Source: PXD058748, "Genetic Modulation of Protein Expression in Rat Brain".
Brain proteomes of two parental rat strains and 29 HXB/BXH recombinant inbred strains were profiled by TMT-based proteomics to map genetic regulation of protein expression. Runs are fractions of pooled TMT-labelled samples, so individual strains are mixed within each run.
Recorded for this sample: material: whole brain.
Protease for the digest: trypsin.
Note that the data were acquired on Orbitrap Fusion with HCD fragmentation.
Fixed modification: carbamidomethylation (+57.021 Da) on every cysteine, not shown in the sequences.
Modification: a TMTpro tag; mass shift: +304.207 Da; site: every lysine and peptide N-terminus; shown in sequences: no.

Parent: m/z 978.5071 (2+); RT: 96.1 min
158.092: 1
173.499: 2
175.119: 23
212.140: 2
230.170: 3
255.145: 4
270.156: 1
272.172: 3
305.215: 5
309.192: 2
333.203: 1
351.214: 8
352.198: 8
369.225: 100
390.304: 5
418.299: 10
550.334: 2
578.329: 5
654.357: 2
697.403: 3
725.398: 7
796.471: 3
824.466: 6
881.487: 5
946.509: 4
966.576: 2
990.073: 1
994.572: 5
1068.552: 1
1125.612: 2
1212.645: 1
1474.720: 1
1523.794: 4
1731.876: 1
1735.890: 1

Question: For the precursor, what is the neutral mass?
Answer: Computed: 1955.000 Da. Method: (m/z − 1.00728) × 2.

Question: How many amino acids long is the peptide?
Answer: Number of residues: 14.

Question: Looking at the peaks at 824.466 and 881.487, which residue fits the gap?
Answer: Peak-to-peak difference 57.021; matches glycine (G), residue mass 57.021.

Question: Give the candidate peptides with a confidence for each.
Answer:
1. LCFVGLMSM[+15.9949]IDPPR, probability 0.99

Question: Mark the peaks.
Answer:
369.225,y3
175.119,y1
418.299,b1
351.214,y3-H2O
352.198,y3-NH3
725.398,b3
824.466,b4
881.487,b5
578.329,b2
994.572,b6
390.304,a1
305.215,whole tag
946.509,p-CH4SO++
1523.794,b11-CH4SO
255.145,y2-NH3
697.403,a3
272.172,y2
796.471,a4
1125.612,b7
966.576,a6
550.334,a2
158.092,y1-NH3
1068.552,y10-CH4SO
1474.720,y13-CH4SO
1212.645,b8

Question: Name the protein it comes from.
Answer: Sodium/potassium-transporting ATPase subunit alpha-2 (Atp1a2, P06686), residues 580 to 593; the same sequence is also encoded elsewhere (other genes: 1).